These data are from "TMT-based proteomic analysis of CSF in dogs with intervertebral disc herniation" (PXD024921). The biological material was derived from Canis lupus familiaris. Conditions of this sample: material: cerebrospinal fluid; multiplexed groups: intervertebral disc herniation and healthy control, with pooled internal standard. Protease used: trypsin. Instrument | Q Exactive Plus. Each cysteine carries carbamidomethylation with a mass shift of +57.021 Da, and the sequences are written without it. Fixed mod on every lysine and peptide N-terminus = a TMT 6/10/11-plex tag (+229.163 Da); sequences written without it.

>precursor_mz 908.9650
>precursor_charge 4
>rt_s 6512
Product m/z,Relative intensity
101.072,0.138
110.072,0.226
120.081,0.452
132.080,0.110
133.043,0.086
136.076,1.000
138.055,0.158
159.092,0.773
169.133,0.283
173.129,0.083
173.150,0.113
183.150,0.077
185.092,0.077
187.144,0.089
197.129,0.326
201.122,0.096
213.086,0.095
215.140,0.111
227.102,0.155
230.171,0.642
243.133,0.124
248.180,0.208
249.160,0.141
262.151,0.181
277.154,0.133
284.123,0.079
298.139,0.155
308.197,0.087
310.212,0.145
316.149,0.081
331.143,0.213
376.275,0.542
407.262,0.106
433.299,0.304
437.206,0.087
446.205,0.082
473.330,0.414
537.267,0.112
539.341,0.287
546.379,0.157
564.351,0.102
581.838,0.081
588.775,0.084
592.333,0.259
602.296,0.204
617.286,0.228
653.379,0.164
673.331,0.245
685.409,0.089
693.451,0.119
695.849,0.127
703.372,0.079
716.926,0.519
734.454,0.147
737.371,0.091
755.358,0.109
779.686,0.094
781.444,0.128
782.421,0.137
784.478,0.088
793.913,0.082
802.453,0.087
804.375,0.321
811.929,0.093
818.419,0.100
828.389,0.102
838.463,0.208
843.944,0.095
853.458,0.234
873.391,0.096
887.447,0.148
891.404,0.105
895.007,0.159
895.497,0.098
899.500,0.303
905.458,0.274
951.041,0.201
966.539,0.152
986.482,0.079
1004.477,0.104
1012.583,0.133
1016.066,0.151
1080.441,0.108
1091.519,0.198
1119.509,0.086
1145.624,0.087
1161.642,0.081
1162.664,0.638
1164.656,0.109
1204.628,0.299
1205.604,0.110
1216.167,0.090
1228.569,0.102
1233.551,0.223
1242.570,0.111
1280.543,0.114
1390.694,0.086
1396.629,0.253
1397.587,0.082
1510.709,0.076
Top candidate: GEADAMSLDGGYIYIAGQCGLVPVLAENYK, almost certain, 99%
PTMs: only the fixed ones; Calculated monoisotopic mass: 3631.8308 Da; Error: +0.0 ppm; Matched intensity: 37%; Cleavages seen: 15 of 29
Matched peaks: immonium Q at 101.072, immonium C(cam) at 133.043, immonium Y at 136.076, whole tag at 230.171, int(SLD-H2O) at 298.139, int(LVP) at 310.212, int(SLD) at 316.149, int(CGL) at 331.143, y1 at 376.275, y2 at 539.341, y8++ at 581.838, b4 at 602.296, y3 at 653.379, b5 at 673.331, y4 at 782.421, b6 at 804.375, y5 at 853.458, b7-H2O at 873.391, b7 at 891.404, y6 at 966.539, b8-H2O at 986.482, b8 at 1004.477, a9 at 1091.519, b9 at 1119.509, y8-NH3 at 1145.624, y8 at 1162.664, b11 at 1233.551, b12 at 1396.629